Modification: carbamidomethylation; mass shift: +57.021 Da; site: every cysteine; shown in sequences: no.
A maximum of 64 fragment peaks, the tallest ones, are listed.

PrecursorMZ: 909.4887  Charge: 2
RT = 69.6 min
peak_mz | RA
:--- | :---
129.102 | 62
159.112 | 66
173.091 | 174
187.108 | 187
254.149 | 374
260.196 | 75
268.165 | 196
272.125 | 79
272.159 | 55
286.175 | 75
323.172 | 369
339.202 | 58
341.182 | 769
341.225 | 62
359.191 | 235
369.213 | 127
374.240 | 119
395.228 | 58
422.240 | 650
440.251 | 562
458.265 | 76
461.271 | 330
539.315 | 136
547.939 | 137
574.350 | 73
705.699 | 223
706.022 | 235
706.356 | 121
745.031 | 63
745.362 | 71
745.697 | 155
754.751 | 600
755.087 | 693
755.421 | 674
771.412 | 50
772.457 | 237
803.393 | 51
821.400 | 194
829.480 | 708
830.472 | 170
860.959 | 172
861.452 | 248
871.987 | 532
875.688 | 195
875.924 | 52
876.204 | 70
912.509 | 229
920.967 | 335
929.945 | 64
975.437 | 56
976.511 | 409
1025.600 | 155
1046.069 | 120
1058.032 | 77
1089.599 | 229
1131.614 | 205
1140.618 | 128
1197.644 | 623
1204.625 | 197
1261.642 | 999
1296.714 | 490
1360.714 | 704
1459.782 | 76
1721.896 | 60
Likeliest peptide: ATVSVVGDIM(+15.99)GPTLSNLK - 0.99
Modified residues: oxidation on M10 | Formula: C78H136N20O27S | Share of listed intensity explained: 61% | Backbone bonds with an ion: 14 of 17 | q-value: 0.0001
Peak annotations: 129.102 is y1-H2O, 159.112 is internal VS-CO, 173.091 is b2, 187.108 is internal VS, 254.149 is b3-H2O, 260.196 is y2, 268.165 is internal VSV-H2O, 272.125 is internal VGD, 272.159 is b3, 286.175 is internal VSV, 341.182 is b4-H2O, 359.191 is b4, 369.213 is internal GPTL, 374.240 is y3, 440.251 is b5-H2O, 458.265 is b5, 461.271 is y4, 539.315 is b6-H2O, 574.350 is y5, 755.421 is y7-NH3, 772.457 is y7, 829.480 is y8, 912.509 is y9-CH4SO, 976.511 is y9, 1025.600 is y10-CH4SO, 1089.599 is y10, 1140.618 is y11-CH4SO, 1197.644 is y12-CH4SO, 1204.625 is y11, 1261.642 is y12, 1296.714 is y13-CH4SO, 1360.714 is y13, 1459.782 is y14

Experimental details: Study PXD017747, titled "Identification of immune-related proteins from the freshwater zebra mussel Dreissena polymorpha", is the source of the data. The sample was obtained from Dreissena polymorpha. Proteolysis: trypsin. Data were collected on Q Exactive HF.